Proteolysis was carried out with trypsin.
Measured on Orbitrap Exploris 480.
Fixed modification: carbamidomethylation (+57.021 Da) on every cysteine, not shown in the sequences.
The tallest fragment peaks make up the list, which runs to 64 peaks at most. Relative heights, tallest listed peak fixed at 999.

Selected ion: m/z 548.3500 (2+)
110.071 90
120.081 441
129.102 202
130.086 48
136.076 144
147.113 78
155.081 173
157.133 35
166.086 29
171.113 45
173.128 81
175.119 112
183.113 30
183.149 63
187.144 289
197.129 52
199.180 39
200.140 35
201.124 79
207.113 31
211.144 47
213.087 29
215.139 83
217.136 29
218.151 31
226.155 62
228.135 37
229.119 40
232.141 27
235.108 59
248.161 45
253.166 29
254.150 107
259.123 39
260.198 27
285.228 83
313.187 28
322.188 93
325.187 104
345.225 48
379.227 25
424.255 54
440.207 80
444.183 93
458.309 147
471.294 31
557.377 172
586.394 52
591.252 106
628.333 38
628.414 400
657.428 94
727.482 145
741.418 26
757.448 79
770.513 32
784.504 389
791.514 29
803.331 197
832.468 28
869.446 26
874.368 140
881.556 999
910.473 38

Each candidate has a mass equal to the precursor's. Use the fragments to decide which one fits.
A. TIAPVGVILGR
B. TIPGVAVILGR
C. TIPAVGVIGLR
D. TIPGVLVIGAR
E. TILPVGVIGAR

B, which is TIPGVAVILGR. Matched ions (b and y): 7 for A, 10 for B, 7 for C, 6 for D and 3 for E.

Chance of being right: 0.99
Peak annotations: y1 (175.119); y2 (232.141); y3 (345.225); y4 (458.309); y5 (557.377); y6 (628.414); y7 (727.482); y8 (784.504); y9 (881.556); b2 (215.139); b2-H2O (197.129); a2 (187.144); int. PG (155.081); int. VA (171.113); int. IP-CO (183.149); int. IP (211.144); int. GVA (228.135); int. PGV (254.150); int. PGVA (325.187); int. PGVAV (424.255)